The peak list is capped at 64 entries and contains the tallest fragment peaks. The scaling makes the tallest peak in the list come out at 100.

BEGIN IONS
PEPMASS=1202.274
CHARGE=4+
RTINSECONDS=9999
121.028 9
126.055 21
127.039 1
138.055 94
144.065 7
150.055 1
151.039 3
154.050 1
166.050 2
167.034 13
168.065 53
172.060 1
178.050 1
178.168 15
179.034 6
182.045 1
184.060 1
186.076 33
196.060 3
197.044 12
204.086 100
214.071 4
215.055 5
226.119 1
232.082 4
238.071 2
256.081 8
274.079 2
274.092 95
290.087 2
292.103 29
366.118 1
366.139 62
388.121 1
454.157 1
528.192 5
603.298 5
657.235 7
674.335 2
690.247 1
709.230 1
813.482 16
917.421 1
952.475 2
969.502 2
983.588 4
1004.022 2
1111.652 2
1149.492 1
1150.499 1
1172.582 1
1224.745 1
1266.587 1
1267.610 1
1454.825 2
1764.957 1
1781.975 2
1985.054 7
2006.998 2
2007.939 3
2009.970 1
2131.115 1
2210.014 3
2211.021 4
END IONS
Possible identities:
* NNVTEIQGIPGAASGLIK carrying about 3024 Da of N-glycan of unsettled composition (90%)
Annotated peaks: ox HexNAc fragment = 138.055, ox HexNAc fragment = 144.065, ox HexNAc-2H2O = 168.065, ox HexNAc-H2O = 186.076, ox HexNAc = 204.086, int. PGA = 226.119, ox NeuAc-H2O = 274.092, ox NeuAc = 292.103, ox HexHexNAc = 366.139, ox Hex2HexNAc = 528.192, ox HexHexNAcNeuAc = 657.235, y9+ = 813.482, b9-NH3+ = 952.475, b9+ = 969.502, y11+ = 983.588, y12+ = 1111.652, y13+ = 1224.745, y15+ = 1454.825, Y0+ = 1781.975, Y1+ = 1985.054, Y1+Fuc+ = 2131.115

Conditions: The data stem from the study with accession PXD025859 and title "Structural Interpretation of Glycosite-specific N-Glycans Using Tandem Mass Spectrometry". Conditions of this sample: organism: Mus musculus; material: brain; treatment: untreated; extract: C18 desalting, MAX then HILIC glycopeptide enrichment. The peptides come from proteins digested with trypsin. Recorded with HCD fragmentation (instrument: Orbitrap Fusion Lumos).